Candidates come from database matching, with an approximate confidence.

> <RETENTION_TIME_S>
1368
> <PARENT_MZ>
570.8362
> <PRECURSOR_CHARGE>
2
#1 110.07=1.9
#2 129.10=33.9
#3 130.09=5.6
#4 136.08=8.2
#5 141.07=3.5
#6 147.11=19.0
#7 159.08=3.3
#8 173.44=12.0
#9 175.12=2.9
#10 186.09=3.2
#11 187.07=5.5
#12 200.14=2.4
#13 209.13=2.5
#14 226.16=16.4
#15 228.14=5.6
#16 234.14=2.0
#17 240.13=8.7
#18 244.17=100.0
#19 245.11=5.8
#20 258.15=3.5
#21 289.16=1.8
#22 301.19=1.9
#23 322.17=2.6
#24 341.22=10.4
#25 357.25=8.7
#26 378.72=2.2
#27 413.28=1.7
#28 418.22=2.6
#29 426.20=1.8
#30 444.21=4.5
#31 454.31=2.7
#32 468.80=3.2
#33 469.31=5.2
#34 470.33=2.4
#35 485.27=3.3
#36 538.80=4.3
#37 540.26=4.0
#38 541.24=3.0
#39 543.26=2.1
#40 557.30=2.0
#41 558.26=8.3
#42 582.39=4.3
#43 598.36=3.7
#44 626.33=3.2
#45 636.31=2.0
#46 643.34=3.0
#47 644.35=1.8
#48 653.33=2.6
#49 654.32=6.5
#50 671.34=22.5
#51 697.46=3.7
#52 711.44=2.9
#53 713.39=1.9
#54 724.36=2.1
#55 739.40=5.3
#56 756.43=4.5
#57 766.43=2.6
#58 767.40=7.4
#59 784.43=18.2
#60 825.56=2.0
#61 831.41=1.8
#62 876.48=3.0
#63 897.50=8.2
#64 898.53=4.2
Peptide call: ADEKNIIIPK
Est. probability: 99%
Close rivals: n/a
Mods: none | Formula: C51H89N13O16 | Theoretical neutral mass: 1139.6550 Da | Error: +2.5 ppm | Share of listed intensity explained: 70% | Measured neutral mass: 1139.658 Da | Order not shown by the fragments: A1-D2
Fragment assignments: 129.10 -> y_1-H2O, 130.09 -> y_1-NH3, 147.11 -> y_1, 159.08 -> a_2, 187.07 -> b_2, 200.14 -> int NI-CO, 226.16 -> y_2-H2O, 228.14 -> int NI, 244.17 -> y_2, 341.22 -> int NII, 357.25 -> y_3, 413.28 -> y_7++, 426.20 -> b_4-H2O, 444.21 -> b_4, 468.80 -> y_8-H2O++, 470.33 -> y_4, 485.27 -> int EKNI, 558.26 -> b_5, 643.34 -> a_6, 653.33 -> b_6-H2O, 654.32 -> b_6-NH3, 671.34 -> b_6, 697.46 -> y_6, 767.40 -> b_7-NH3, 784.43 -> b_7, 825.56 -> y_7, 897.50 -> b_8

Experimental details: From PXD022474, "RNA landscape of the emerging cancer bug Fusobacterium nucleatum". The specimen is from Fusobacterium nucleatum subsp. nucleatum ATCC 23726. Sample conditions: strain: ATCC 23726. Protein cleavage by trypsin. Which instrument and fragmentation? Orbitrap Fusion and HCD.